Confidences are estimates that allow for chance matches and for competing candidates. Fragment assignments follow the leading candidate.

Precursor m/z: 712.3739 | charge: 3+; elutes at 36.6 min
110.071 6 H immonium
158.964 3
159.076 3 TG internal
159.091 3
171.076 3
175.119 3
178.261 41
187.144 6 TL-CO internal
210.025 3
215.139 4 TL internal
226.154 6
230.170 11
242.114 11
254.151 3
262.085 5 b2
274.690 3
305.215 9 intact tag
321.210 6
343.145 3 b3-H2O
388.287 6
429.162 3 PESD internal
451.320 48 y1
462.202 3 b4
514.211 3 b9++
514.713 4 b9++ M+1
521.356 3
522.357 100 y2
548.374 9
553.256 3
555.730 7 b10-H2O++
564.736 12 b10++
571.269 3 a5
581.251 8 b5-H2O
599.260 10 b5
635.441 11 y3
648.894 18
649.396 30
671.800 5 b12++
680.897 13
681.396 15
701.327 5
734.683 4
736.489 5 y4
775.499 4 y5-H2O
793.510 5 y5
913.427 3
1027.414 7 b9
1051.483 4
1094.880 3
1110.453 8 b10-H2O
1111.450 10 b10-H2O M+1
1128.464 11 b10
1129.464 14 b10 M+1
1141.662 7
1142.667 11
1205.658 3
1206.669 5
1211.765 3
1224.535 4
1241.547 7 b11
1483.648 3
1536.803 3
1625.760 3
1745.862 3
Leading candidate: C(+57.02)TVTHPESDTLTGTIAK(+304.21)
Posterior probability: 99%
PTMs: carbamidomethylation on C1 and a TMTpro tag on K17
Share of listed intensity explained: 56%
Observed mass: 2134.100 Da

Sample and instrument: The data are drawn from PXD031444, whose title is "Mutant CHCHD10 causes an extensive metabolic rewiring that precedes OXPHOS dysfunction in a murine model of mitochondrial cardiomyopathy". The material is from Mus musculus. Conditions of this sample: material: heart. Proteolysis: trypsin. Mass spectrometer Orbitrap Fusion Lumos, fragmentation HCD.